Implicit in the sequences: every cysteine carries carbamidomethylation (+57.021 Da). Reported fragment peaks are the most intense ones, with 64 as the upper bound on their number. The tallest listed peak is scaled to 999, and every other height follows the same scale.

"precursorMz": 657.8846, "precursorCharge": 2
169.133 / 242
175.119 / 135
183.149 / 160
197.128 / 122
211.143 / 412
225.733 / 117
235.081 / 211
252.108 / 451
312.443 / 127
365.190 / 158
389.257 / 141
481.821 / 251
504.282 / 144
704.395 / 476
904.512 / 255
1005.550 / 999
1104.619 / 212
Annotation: 175.119 [y(1)] | 389.257 [y(3)] | 504.282 [y(4)] | 704.395 [y(6)] | 904.512 [y(8)] | 1005.550 [y(9)] | 1104.619 [y(10)] | 211.143 [b(2)] | 183.149 [a(2)] | 169.133 [internal PV-CO] | 197.128 [internal PV]
Candidate: LPVTSISLDLTR 99%
Molecular formula: C58H103N15O19
Precursor mass error: -0.6 ppm
Explained intensity: 71%
Cleavages seen: 7 of 11
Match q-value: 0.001
Neutral mass: 1313.755 Da
Residues the ladder does not order: L1-P2, S5-I6, S7-L8, L10-T11

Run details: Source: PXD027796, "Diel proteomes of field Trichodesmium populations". Sample conditions: organism: Trichodesmium; material: colonies of mixed morphology; setting: open ocean surface, subtropical Atlantic; extract: SDS protein extract, tryptic digest. The peptides come from proteins digested with trypsin. The mass spectrometer was Q Exactive HF.